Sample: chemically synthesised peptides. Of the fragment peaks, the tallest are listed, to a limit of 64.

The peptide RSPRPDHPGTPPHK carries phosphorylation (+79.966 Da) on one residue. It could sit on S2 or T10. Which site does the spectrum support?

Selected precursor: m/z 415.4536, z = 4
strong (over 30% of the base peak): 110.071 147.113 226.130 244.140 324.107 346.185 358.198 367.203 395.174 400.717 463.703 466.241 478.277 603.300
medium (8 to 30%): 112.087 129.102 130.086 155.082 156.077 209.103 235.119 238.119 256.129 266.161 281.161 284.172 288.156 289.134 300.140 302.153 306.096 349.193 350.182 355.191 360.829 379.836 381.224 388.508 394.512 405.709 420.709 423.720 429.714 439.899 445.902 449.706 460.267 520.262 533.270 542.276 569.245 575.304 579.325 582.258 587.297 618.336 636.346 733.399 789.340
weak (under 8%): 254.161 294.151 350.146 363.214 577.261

Compatible with b2 at 324.107, y7++ at 367.203 and b6++ at 395.174: S2. Not compatible: T10. The site turns out to be S2: RS(+79.97)PRPDHPGTPPHK.

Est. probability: 99%
Peak labels: 110.071 (Imm-H) | 112.087 (Imm-R-NH3) | 129.102 (y1-H2O) | 130.086 (y1-NH3) | 147.113 (y1) | 155.082 (int. PG) | 226.130 (b2-H3PO4) | 235.119 (int. HP) | 238.119 (int. PGT-H2O) | 254.161 (int. PR) | 256.129 (int. PGT) | 266.161 (y2-H2O) | 281.161 (y5-H2O++) | 284.172 (y2) | 289.134 (b4++) | 306.096 (b2-H2O) | 324.107 (b2) | 346.185 (b6-H3PO4++) | 350.146 (int. PDH) | 358.198 (y7-H2O++) | 360.829 (b9+++) | 363.214 (y3-H2O) | 367.203 (y7++) | 381.224 (y3) | 394.512 (b10+++) | 395.174 (b6++) | 445.902 (y12+++) | 460.267 (y4-H2O) | 463.703 (b7++) | 466.241 (int. PRPD) | 478.277 (y4) | 542.276 (b10-H3PO4++) | 577.261 (b4) | 579.325 (y5) | 582.258 (b10-H2O++) | 587.297 (int. PGTPPH) | 603.300 (int. PRPDH) | 618.336 (y6-H2O) | 636.346 (y6) | 733.399 (y7) | 789.340 (b6)